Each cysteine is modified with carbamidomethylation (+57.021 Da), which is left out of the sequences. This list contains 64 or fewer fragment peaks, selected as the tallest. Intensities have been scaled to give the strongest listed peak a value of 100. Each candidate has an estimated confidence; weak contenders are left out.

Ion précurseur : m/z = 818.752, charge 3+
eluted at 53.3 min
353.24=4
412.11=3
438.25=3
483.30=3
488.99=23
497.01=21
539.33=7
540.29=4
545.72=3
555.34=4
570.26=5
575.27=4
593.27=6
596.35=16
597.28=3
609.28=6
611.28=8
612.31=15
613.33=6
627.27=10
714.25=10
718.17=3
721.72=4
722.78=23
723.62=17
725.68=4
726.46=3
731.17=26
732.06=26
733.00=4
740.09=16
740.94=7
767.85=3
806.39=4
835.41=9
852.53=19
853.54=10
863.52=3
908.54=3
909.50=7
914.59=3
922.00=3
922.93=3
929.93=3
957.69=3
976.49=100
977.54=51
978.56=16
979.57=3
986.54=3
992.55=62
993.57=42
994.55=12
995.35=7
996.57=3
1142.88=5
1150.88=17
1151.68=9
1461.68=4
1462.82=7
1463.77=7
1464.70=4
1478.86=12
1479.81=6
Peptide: GPP(+15.99)GSAGSPGKDGLNGLP(+15.99)GPIGPP(+15.99)GPR - 30%
Peak assignments:
539.33 y5
596.35 y6
806.39 y8
863.52 y9
976.49 y10
488.99 y10++
914.59 y19++
986.54 y21++
1150.88 y25++
412.11 b5
483.30 b6
627.27 b8
909.50 b11
1478.86 b17
740.09 b17++
929.93 b21++
609.28 b8-H2O
1461.68 b17-NH3
597.28 y6 13C
977.54 y10 13C
1479.81 b17 13C

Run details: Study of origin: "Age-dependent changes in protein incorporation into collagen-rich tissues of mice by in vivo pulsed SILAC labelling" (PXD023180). The biological material was derived from Mus musculus. The sample: treatment: pulsed SILAC heavy lysine diet. For digestion, trypsin was used. The spectra were recorded with CID fragmentation. MS2 resolution: low (0.5 m/z tolerance).